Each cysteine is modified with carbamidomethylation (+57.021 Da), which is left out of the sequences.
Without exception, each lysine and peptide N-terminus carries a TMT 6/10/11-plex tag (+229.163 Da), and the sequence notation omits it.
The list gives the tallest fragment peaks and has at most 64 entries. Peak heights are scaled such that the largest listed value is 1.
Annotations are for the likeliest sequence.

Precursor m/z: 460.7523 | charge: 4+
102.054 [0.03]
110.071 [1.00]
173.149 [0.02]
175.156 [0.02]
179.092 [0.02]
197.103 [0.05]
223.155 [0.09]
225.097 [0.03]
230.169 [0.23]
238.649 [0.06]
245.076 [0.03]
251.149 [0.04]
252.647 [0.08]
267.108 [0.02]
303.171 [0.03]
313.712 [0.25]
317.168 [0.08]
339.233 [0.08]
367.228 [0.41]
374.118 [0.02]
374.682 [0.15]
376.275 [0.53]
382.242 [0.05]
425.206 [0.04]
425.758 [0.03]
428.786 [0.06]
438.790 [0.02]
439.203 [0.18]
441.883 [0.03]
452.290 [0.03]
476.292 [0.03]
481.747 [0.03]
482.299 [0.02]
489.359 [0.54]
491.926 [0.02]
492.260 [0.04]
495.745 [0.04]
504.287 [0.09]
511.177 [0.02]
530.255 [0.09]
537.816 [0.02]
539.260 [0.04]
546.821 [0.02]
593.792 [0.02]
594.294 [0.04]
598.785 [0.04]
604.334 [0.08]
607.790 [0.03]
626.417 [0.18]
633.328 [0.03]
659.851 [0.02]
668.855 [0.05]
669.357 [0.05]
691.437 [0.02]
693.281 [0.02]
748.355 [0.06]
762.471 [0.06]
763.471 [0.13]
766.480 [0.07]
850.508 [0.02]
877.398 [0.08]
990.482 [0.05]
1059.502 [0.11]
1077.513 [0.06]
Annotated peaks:
  110.071 imm(H)
  489.359 y2
  376.275 y1
  367.228 b1
  313.712 y3++
  230.169 tag ion
  626.417 y3
  439.203 b5++
  374.682 b4++
  763.471 y4
  1059.502 b7-H2O
  504.287 b2
  223.155 int HI-CO
  530.255 b7-H2O++
  339.233 a1
  252.647 b2++
  317.168 b3++
  877.398 b5
  604.334 y8++
  748.355 b4
  1077.513 b7
  990.482 b6
  669.357 y9++ iso1
  382.242 y4++
  197.103 int SH-CO
  668.855 y9++
  539.260 b7++
  598.785 b8-H2O++
  251.149 int HI
  492.260 y10+++ iso1
  495.745 b6++
  102.054 imm(E)
  225.097 int SH
  607.790 b8++
  425.758 y5++
  245.076 int ED
  633.328 b3
  476.292 a2
  546.821 y7++
  482.299 y6++
  267.108 int HE
  491.926 y10+++
  374.118 int EDE
  537.816 y7-H2O++
  850.508 y5
  511.177 int HEDE
  659.851 y9-H2O++
ID: HHEDEISHHIK (confident, 99%)
Molecular formula: C75[13C]8H128N22[15N]2O23; Explained intensity: 90%; Backbone bonds with an ion: 10 of 10; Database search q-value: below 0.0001; Measured neutral mass: 1838.980 Da; Order not fixed by the main ion series: none

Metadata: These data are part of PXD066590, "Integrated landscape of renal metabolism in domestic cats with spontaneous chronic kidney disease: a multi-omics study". The sample was sourced from Felis catus. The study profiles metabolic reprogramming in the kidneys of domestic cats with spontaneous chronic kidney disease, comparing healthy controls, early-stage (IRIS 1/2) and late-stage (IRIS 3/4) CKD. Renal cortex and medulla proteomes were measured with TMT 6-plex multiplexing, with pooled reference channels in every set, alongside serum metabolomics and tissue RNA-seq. Sample conditions: material: kidney cortex. Proteins were cut into peptides with trypsin. Acquisition was done on Orbitrap Fusion Lumos.